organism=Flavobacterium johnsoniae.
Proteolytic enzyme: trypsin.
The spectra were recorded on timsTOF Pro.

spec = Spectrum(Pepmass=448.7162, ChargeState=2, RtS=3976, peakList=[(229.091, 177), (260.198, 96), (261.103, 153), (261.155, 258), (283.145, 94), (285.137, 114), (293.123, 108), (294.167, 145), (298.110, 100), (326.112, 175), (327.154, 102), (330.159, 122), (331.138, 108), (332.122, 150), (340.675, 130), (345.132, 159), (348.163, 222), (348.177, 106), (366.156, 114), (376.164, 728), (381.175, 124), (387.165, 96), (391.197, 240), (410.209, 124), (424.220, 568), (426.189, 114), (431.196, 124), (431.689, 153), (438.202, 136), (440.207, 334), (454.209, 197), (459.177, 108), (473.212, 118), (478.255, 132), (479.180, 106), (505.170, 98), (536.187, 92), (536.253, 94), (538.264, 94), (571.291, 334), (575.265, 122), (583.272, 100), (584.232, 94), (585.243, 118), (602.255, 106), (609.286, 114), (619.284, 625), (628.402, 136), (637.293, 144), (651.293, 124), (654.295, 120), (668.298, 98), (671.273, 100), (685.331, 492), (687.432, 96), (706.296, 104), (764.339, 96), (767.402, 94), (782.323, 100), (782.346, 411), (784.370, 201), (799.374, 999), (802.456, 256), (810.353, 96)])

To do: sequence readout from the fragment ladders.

The precursor appears at m/z 448.7162 with charge 2+; its neutral mass is 895.418 Da.

y series, read from the C-terminus, beginning at water plus a proton (19.018):
y? 261.155: +242.137 = a gap that fits E + L/I, or K + N (order open)
y? 424.220: +163.065 = Y
y? 571.291: +147.071 = F
y? 685.331: +114.040 = N
y? 799.374: +114.043 = N
Going from the last y ion to the whole peptide (MH+): 97.05 = P

Reading, N- to C-terminus: PNNFY{242.137} (unresolved stretches are given as masses).

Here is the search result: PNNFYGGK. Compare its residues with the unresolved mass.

GGK weighs 242.138, for the gap of 242.137.
The peptide's calculated mass is 895.419 Da.

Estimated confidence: near certain, 99%
Peak labels: y3 at 261.16, int(NNF) at 376.16, y4 at 424.22, prec-NH3++ at 440.21, b4 at 473.21, y5 at 571.29, y6-NH3 at 668.30, y6 at 685.33, y7-NH3 at 782.35, y7 at 799.37